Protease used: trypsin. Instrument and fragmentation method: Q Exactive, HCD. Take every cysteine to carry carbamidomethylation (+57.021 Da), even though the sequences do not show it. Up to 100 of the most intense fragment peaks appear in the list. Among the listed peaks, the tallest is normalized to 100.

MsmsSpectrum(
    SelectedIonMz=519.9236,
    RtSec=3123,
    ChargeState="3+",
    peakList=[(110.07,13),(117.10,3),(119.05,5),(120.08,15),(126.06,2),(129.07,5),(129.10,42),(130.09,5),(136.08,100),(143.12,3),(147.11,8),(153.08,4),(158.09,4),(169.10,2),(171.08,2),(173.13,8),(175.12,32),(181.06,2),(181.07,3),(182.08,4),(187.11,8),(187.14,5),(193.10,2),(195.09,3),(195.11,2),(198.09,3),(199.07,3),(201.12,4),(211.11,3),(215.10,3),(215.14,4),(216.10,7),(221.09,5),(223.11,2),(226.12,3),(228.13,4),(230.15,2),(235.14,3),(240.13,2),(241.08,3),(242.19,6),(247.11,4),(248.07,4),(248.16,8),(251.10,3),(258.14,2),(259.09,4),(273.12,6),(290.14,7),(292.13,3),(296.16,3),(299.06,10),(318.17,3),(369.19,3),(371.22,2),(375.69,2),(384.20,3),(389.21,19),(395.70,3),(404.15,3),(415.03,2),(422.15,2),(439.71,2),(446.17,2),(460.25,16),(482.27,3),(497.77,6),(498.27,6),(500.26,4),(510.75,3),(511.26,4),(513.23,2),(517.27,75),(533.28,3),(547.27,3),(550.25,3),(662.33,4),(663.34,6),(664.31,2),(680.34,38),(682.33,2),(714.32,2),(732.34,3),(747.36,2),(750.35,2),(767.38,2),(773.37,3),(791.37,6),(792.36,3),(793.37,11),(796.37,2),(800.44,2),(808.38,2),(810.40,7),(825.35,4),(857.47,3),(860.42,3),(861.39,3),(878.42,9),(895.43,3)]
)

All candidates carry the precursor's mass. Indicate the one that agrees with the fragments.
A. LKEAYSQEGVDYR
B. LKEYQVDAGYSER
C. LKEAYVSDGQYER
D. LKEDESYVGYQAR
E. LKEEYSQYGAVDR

LKEEYSQYGAVDR, candidate E. b and y ions matched: 3 for A, 3 for B, 3 for C, 3 for D and 14 for E.

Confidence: 0.99
Peak annotations:
| m/z | ion |
|---|---|
| 175.12 | y1 |
| 290.14 | y2 |
| 389.21 | y3 |
| 195.11 | y3^2 |
| 460.25 | y4 |
| 517.27 | y5 |
| 680.34 | y6 |
| 808.38 | y7 |
| 895.43 | y8 |
| 242.19 | b2 |
| 371.22 | b3 |
| 663.34 | b5 |
| 375.69 | b6^2 |
| 878.42 | b7 |
| 158.09 | y1-NH3 |
| 273.12 | y2-NH3 |
| 662.33 | y6-H2O |
| 791.37 | y7-NH3 |
| 395.70 | y7-H2O^2 |
| 439.71 | y8-NH3^2 |
| 714.32 | y12-NH3^2 |
| 732.34 | b6-H2O |
| 860.42 | b7-H2O |
| 861.39 | b7-NH3 |
| 129.07 | GA internal |
| 187.11 | VD-CO internal |
| 193.10 | YG-CO internal |
| 198.09 | SQ-H2O internal |
| 215.10 | VD internal |
| 216.10 | SQ internal |
| 221.09 | YG internal |
| 223.11 | YS-CO internal |
| 228.13 | GAV internal |
| 230.15 | KE-CO internal |
| 240.13 | KE-H2O internal |
| 241.08 | EE-H2O internal |
| 251.10 | YS internal |
| 258.14 | KE internal |
| 259.09 | EE internal |
| 292.13 | QY internal |
| 550.25 | KEEY internal |
| 136.08 | imm(Y) |